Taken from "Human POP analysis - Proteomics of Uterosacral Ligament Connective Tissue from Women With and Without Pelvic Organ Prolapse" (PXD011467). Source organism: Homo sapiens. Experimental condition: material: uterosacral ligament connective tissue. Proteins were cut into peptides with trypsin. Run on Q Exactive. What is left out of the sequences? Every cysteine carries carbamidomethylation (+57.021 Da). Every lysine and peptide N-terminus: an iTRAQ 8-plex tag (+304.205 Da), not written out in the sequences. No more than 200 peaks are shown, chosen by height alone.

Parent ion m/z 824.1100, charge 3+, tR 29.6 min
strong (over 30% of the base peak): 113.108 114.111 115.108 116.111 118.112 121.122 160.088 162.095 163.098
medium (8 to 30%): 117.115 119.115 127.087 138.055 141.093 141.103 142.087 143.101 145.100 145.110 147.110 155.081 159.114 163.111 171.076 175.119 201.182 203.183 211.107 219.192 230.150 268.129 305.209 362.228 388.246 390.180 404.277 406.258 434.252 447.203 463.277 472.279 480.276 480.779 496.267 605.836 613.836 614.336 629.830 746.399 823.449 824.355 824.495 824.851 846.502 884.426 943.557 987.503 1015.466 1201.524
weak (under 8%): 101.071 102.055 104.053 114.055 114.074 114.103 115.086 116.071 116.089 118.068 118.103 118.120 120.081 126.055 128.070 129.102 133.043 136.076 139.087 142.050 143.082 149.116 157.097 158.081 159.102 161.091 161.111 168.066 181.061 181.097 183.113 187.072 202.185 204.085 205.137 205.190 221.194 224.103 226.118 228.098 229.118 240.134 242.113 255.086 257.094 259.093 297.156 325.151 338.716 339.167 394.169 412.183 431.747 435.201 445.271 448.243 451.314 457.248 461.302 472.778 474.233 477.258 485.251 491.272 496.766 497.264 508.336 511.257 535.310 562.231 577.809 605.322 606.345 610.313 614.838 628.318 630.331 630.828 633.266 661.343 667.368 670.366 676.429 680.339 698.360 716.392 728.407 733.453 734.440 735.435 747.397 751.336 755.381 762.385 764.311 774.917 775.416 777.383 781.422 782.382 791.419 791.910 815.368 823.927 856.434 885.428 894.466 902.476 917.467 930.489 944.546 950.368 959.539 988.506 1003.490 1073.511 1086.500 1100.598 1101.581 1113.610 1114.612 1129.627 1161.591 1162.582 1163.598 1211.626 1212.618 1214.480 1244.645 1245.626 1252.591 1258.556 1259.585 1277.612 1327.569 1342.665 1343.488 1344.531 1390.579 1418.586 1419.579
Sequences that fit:
1. TGP[+15.9949]P[+15.9949]GPSGISGP[+15.9949]P[+15.9949]GPP[+15.9949]GPAGK (55%)
2. TGP[+15.9949]P[+15.9949]GPSGISGPP[+15.9949]GP[+15.9949]P[+15.9949]GPAGK (10%)
These differ only in where the modification sits.
Precursor neutral mass: 2469.308 Da
Ions assigned, assuming the first: 113.108 (reporter); 114.103 (reporter); 114.111 (reporter); 115.108 (reporter); 116.111 (reporter); 117.115 (reporter); 118.103 (reporter); 118.112 (reporter); 118.120 (reporter); 119.115 (reporter); 121.122 (reporter); 338.716 (y4++); 406.258 (b1); 445.271 (b2-H2O); 451.314 (y1); 463.277 (b2); 472.279 (y7++); 472.778 (y7++ isotope); 508.336 (y2); 605.322 (y10-NH3++); 613.836 (y10++); 614.336 (y10++ isotope); 614.838 (y10++ 2nd isotope); 676.429 (y4); 733.453 (y5); 746.399 (b5); 747.397 (b5 isotope); 846.502 (y6); 930.489 (b7); 943.557 (y7); 987.503 (b8); 988.506 (b8 isotope); 1100.598 (b9); 1113.610 (y9); 1114.612 (y9 isotope); 1244.645 (b11)